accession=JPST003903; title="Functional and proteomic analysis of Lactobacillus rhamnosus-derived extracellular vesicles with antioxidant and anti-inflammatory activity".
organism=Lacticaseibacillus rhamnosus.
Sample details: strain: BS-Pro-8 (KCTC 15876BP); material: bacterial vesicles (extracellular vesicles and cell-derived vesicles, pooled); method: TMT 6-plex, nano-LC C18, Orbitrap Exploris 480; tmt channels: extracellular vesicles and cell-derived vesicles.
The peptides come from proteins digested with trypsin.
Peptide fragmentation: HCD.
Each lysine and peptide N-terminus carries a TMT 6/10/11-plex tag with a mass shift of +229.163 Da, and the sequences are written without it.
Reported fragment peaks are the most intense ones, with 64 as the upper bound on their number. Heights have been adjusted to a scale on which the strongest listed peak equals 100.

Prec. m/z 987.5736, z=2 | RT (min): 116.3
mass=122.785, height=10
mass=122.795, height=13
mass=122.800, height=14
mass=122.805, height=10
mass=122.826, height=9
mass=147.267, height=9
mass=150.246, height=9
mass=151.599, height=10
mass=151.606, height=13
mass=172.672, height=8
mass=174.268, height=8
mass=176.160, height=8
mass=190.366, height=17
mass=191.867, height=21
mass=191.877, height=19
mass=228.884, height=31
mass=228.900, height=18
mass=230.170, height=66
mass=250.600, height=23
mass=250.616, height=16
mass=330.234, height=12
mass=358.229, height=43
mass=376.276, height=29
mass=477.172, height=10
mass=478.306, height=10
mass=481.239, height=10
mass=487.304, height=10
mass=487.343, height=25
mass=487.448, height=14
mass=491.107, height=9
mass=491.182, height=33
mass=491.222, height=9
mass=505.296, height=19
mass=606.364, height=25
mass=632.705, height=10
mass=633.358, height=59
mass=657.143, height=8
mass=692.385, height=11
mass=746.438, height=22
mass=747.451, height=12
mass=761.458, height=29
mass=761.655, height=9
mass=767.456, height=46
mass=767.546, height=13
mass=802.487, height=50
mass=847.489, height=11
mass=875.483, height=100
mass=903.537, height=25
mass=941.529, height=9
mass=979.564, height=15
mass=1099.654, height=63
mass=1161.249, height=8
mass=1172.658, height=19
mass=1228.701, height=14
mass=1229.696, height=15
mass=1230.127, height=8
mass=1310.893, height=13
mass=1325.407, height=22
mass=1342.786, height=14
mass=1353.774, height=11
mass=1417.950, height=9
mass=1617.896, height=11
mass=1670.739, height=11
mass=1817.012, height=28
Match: QFQLEPVTPVTEK
Confidence in the match: firm, 99%
PTMs: only the fixed ones
Theoretical neutral mass: 1973.1239 Da
Error: +4.4 ppm
Cleavages seen: 9 of 12
Precursor neutral mass: 1973.133 Da
Peak labels:
| m/z | ion |
|---|---|
| 875.483 | b5 |
| 230.170 | intact tag |
| 1099.654 | y8 |
| 633.358 | b3 |
| 802.487 | y5 |
| 358.229 | b1 |
| 376.276 | y1 |
| 903.537 | y6 |
| 606.364 | y3 |
| 746.438 | b4 |
| 1172.658 | b8 |
| 505.296 | b2 |
| 1229.696 | y9 13C |
| 1228.701 | y9 |
| 330.234 | a1 |
| 847.489 | a5 |
| 487.304 | y2-H2O |